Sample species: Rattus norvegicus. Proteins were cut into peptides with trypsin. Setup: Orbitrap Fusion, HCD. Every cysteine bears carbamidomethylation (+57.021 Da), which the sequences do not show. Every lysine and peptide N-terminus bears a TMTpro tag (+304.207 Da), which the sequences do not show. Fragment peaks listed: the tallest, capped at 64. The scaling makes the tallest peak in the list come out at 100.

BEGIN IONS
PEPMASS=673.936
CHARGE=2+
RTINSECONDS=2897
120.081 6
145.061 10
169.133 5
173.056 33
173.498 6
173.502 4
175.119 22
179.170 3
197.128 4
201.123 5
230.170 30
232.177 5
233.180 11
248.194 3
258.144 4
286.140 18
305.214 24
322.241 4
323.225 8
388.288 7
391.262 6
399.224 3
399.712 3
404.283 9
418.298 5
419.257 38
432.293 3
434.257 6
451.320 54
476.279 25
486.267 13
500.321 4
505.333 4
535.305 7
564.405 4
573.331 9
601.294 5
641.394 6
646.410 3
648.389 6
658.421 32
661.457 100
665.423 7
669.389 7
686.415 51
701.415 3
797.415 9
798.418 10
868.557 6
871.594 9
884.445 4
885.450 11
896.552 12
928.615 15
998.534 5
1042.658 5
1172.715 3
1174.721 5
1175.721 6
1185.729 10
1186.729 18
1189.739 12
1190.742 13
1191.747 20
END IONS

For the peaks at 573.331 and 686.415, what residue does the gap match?
The spacing of 113.084 matches leucine or isoleucine (L/I), whose residue mass is 113.084.

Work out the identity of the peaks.
661.457 [y3], 451.320 [y1], 686.415 [b4], 419.257 [b1], 658.421 [a4], 476.279 [b2], 305.214 [cleaved tag], 928.615 [y6], 896.552 [b6], 573.331 [b3], 871.594 [y5], 665.423 [parent-NH3²⁺], 669.389 [b4-NH3], 391.262 [a1], 868.557 [a6], 564.405 [y2]

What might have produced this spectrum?
NGPLPLK
Estimated probability: 99%
Other possibilities: none

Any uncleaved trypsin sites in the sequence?
Missed cleavages: none.

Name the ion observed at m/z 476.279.
The peak at m/z 476.279 is assigned to b2, which represents the first 2 residues (NG), charge 1+.

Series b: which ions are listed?
b1, b2, b3, b4 and b6.